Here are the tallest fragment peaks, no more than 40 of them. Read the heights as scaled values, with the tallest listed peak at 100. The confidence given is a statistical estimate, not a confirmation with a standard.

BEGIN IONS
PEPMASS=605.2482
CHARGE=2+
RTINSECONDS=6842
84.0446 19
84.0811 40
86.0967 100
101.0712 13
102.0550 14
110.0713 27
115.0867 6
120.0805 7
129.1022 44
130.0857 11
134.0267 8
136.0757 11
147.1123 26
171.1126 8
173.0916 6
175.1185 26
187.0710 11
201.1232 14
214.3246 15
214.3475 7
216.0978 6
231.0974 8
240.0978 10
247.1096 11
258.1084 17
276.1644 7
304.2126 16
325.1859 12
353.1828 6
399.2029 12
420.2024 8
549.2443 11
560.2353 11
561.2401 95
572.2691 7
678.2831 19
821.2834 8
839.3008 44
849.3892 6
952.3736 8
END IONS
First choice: EGALC(cm)EENMR, probability 0.99
PTMs: carboxymethylation on C5 | Calculated mass: 1208.4802 Da | Mass error: +1.4 ppm | Bond coverage: 7 of 9 | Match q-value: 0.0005 | Measured neutral mass: 1208.482 Da | Residues the ladder does not order: E1-G2, N8-M9
Assignments: [(84.0446, "Imm-E-H2O"), (86.0967, "Imm-L/I"), (102.0550, "a1"), (175.1185, "y1"), (187.0710, "b2"), (240.0978, "b3-H2O"), (258.1084, "b3"), (353.1828, "b4-H2O"), (420.2024, "y3"), (549.2443, "y4"), (678.2831, "y5"), (821.2834, "y6-H2O"), (839.3008, "y6")]

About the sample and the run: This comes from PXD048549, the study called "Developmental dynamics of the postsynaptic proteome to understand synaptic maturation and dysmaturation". Species listed for the study: Callithrix jacchus and Mus musculus. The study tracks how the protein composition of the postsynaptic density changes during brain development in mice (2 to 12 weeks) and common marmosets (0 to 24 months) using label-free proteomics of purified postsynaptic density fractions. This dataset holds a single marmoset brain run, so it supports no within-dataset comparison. The protease used was trypsin. Setup: Q Exactive HF-X, HCD.